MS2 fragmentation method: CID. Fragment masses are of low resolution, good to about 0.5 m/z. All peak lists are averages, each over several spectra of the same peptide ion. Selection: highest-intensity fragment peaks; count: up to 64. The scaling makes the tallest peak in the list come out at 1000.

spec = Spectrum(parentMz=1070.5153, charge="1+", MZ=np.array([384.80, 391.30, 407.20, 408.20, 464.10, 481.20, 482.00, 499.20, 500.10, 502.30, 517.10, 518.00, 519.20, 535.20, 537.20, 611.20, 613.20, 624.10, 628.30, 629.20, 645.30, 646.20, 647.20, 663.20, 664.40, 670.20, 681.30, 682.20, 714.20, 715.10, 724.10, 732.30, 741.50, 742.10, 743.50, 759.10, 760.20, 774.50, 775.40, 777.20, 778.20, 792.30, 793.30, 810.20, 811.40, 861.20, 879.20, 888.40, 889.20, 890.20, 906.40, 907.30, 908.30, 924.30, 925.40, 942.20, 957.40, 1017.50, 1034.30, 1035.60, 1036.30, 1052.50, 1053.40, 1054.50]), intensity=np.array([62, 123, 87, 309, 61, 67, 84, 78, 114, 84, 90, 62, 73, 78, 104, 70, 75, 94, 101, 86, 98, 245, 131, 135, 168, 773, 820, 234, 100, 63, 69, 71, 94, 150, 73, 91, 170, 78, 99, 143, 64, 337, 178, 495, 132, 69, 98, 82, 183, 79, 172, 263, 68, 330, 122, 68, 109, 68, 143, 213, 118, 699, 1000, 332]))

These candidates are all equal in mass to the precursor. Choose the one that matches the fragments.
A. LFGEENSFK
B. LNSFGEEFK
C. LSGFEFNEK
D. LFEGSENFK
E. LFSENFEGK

D fits best. The counts of b and y ions that match are 5 for A, 4 for B, 4 for C, 9 for D and 3 for E.

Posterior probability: 0.99
Fragment annotation: 408.20 = y3+; 537.20 = y4+; 624.10 = y5+; 645.30 = b6-H2O+; 663.20 = b6+ or y6-H2O+; 681.30 = y6+; 682.20 = y6+ isotope; 759.10 = b7-H2O+; 777.20 = b7+; 778.20 = b7+ isotope; 792.30 = y7-H2O+; 793.30 = y7-H2O+ isotope; 810.20 = y7+; 906.40 = b8-H2O+; 924.30 = b8+; 925.40 = b8+ isotope; 957.40 = y8+; 1052.50 = p-H2O+; 1053.40 = p-NH3+